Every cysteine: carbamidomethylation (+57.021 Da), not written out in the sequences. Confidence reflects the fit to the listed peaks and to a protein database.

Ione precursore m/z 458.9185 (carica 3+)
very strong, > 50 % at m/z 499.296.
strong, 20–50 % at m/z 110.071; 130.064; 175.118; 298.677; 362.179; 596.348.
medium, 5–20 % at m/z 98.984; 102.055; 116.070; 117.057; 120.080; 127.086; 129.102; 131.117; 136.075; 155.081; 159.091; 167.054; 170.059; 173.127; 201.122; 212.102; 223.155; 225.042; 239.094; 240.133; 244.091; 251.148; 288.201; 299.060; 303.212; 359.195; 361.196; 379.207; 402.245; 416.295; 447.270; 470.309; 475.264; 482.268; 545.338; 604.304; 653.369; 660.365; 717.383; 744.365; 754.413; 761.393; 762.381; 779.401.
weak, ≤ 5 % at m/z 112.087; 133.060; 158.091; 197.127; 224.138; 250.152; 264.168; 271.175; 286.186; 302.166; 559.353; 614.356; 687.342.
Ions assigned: immonium E (102.055) | immonium H (110.071) | immonium R-NH3 (112.087) | internal GP-CO (127.086) | internal GP (155.081) | y1-NH3+ (158.091) | y1+ (175.118) | internal PN (212.102) | internal LH-CO (223.155) | b2-H2O+ (224.138) | y4++ (250.152) | internal LH (251.148) | y2-NH3+ (271.175) | y2+ (288.201) | y5++ (298.677) | b5-H2O++ (302.166) | b3-H2O+ (361.196) | b3-NH3+ (362.179) | b3+ (379.207) | y3+ (402.245) | b4-NH3+ (475.264) | y4-NH3+ (482.268) | y4+ (499.296) | y5+ (596.348) | b5-NH3+ (604.304) | y6+ (653.369) | y7+ (754.413) | b7-H2O+ (761.393) | b7-NH3+ (762.381) | b7+ (779.401)
Best match: QLHLETGPPNLR
Estimated probability: 99%
Formula: C60H99N19O18 | Monoisotopic mass: 1373.7415 Da | Matched intensity: 58% | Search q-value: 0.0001 | Protein's organism: Nitrospira moscoviensis

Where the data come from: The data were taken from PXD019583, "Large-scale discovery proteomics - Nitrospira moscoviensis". The sample comes from Nitrospira moscoviensis. Sample conditions: run type: fraction series; strain: M-1; genome: NZ_CP011801.1; material: cells; medium: NOB mineral salts medium with nitrite; setting: membrane bioreactor, steady state; extract: soluble protein fraction, high pH reversed-phase fractionated; fraction: high pH fraction 4. Digested with trypsin. These spectra were measured on Q Exactive.